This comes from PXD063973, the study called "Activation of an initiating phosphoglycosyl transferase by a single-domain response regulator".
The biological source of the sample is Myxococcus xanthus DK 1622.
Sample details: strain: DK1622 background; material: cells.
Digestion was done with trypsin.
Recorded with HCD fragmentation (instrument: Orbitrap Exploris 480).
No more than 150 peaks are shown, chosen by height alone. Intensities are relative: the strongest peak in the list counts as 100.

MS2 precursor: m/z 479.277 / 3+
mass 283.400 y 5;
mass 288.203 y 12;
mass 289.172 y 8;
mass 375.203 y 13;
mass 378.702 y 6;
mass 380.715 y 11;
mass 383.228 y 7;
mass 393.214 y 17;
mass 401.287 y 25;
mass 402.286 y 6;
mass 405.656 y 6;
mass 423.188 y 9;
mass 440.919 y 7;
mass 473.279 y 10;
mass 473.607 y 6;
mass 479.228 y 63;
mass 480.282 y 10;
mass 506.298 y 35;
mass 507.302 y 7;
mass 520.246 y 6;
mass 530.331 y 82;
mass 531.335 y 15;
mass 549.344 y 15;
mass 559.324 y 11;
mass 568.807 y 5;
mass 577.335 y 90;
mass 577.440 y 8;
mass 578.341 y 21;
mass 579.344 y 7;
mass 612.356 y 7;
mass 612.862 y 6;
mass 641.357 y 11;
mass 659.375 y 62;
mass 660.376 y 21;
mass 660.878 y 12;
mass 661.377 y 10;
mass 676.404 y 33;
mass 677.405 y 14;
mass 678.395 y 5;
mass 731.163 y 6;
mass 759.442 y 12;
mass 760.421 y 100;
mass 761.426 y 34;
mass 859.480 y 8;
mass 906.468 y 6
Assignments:
288.203 → y2
401.287 → y3
530.331 → y4
659.375 → y5
760.421 → y6
380.715 → y6(2+)
393.214 → b4
506.298 → b5
577.335 → b6
676.404 → b7
641.357 → y5-H2O
612.356 → y11-H2O(2+)
375.203 → b4-H2O
559.324 → b6-H2O
759.442 → b8-H2O
549.344 → a6
383.228 → internal-PTLA
480.282 → internal-PPTLA
402.286 → y3 isotope
507.302 → b5 isotope
531.335 → y4 isotope
578.341 → b6 isotope
579.344 → b6 2nd isotope
612.862 → y11-H2O(2+) isotope
660.376 → y5 isotope
661.377 → y5 2nd isotope
677.405 → b7 isotope
761.426 → y6 isotope
Sequence: PPPTLAVTEELLR (almost certain)
Mods: none | Theoretical neutral mass: 1434.8082 Da | Matched intensity: 80% | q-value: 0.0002 | Neutral mass: 1434.809 Da | Specificity: one end was not made by the enzyme | Order not fixed by the main ion series: P1-T4, L12-R13